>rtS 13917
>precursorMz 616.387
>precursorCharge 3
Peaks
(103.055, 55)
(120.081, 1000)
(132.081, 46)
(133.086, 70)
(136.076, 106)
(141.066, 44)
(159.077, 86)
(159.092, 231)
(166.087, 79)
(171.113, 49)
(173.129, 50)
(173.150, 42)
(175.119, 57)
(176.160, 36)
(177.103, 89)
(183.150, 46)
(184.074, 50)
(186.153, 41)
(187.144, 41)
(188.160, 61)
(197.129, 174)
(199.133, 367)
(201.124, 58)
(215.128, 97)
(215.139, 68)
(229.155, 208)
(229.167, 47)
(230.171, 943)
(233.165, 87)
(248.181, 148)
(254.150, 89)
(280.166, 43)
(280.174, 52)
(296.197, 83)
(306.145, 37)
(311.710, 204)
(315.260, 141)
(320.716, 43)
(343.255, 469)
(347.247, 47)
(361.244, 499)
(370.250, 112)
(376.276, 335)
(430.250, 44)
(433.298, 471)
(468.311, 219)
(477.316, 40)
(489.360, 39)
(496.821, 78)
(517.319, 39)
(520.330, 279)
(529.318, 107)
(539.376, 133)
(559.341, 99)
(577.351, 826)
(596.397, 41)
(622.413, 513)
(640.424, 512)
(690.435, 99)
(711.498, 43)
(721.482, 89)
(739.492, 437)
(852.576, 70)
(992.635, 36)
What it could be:
* (+229.16)-IPVTVLTGFLGSGK(+229.16) (secure, 99%)
Theoretical neutral mass: 1846.1334 Da; Intensity explained: 66%; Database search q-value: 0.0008; Stretches of unproven order: P2-V3, T7-F9
Fragment annotation:
* 376.28 = y1
* 433.30 = y2
* 520.33 = y3
* 577.35 = y4
* 690.44 = y5
* 343.26 = b1
* 539.38 = b3
* 640.42 = b4
* 739.49 = b5
* 852.58 = b6
* 559.34 = y4-H2O
* 280.17 = y4-H2O++
* 622.41 = b4-H2O
* 721.48 = b5-H2O
* 992.64 = b8-H2O
* 315.26 = a1
* 711.50 = a5
* 141.07 = int. TG-H2O
* 159.08 = int. TG
* 171.11 = int. LG
* 173.13 = int. VT-CO
* 187.14 = int. LT-CO
* 197.13 = int. PV
* 201.12 = int. VT
* 215.14 = int. LT
* 306.15 = int. TGF
* 120.08 = imm F
* 230.17 = tag ion

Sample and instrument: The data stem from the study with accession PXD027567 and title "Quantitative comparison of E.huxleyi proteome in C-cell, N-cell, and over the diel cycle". The sample was taken from Emiliania huxleyi. The protein sample was treated with trypsin for digestion. The spectra come from Q Exactive HF, and fragmentation was by HCD.